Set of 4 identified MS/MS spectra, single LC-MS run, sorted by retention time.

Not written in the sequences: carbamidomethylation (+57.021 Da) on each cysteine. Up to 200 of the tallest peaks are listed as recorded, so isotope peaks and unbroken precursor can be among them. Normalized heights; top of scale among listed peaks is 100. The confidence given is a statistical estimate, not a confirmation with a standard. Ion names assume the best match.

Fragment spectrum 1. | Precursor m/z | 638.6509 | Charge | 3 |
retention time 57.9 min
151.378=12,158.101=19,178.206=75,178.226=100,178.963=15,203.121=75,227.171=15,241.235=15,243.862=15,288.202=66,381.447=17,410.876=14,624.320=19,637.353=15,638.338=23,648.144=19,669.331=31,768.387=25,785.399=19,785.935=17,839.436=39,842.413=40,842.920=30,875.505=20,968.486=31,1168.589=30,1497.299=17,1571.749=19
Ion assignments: 288.202 y2, 669.331 y5, 768.387 y6, 839.436 y7, 968.486 y8, 1168.589 y10, 842.413 y14^2+, 203.121 a2, 842.920 y14^2+ iso1
Rank 1: MVDASK[+114.0429]SIEAVHEDIR (fairly high)
Intensity explained: 44%
Backbone bonds with an ion: 7 of 15

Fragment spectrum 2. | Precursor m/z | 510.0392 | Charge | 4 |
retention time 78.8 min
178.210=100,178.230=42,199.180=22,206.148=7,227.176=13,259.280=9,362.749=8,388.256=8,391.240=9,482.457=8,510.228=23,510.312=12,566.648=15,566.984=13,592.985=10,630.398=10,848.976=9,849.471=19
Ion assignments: 388.256 y4, 630.398 y5, 848.976 y14^2+, 227.176 b2, 199.180 a2
Rank 1: LLNPDDLREEIVK[+114.0429]AGLK (fairly high)
Intensity explained: 19%
Backbone bonds with an ion: 4 of 16

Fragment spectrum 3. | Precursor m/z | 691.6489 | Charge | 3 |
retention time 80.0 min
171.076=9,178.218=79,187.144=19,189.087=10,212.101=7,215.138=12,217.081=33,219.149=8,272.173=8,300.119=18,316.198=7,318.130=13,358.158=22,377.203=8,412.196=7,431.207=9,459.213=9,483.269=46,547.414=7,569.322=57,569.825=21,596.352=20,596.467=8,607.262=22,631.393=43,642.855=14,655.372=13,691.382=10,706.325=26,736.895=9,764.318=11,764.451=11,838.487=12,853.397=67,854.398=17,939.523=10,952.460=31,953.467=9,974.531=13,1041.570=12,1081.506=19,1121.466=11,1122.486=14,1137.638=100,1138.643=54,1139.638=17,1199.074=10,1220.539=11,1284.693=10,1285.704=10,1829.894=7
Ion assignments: 377.203 y3, 607.262 y5, 706.325 y6, 853.397 y7, 952.460 y8, 1081.506 y9, 431.207 b6^2+, 1121.466 b8, 1220.539 b9, 854.398 y7 iso1, 953.467 y8 iso1
Rank 1: K[+114.0429]FMQDPMEVFVDDETK (fairly high)
Intensity explained: 22%
Backbone bonds with an ion: 7 of 15

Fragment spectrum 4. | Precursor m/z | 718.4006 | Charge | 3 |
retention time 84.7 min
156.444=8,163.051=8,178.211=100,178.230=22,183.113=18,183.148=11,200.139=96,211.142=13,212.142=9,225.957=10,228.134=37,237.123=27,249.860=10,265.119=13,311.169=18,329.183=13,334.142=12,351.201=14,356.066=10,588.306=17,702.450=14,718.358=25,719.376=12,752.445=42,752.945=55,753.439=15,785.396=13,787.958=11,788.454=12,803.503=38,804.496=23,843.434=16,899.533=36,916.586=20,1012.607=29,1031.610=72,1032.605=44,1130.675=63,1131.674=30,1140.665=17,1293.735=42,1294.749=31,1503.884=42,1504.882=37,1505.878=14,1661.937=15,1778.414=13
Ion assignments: 702.450 y5, 803.503 y6, 916.586 y7, 1031.610 y8, 1130.675 y9, 1293.735 y10, 1503.884 y12, 752.445 y12^2+, 787.958 y13^2+, 1661.937 y14, 228.134 b2, 329.183 b3, 311.169 b3-18, 843.434 b8-17, 200.139 a2, 183.148 internal PL-28, 211.142 internal PL, 237.123 internal TY-28, 265.119 internal TY, 588.306 internal PLYVD, 752.945 y12^2+ iso1, 788.454 y13^2+ iso1, 1032.605 y8 iso1, 1131.674 y9 iso1, 1294.749 y10 iso1, 1504.882 y12 iso1, 1505.878 y12 iso2
Rank 1: NLTYSAPLYVDITK[+114.0429]TVIK (high)
Intensity explained: 68%
Backbone bonds with an ion: 11 of 17

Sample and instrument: The specimen is from Homo sapiens. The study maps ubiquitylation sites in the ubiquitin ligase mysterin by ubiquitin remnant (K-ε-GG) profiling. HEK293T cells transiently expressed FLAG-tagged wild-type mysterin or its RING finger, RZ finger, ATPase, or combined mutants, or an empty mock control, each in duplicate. The sample: strain: HEK293T; material: cells; genotype: mysterin RING finger and RZ finger mutant (H4014N/H4509A) overexpression; extract: K-ε-GG ubiquitin remnant peptide enrichment. The proteins were cleaved with trypsin. Instrument: Orbitrap Fusion Lumos, HCD.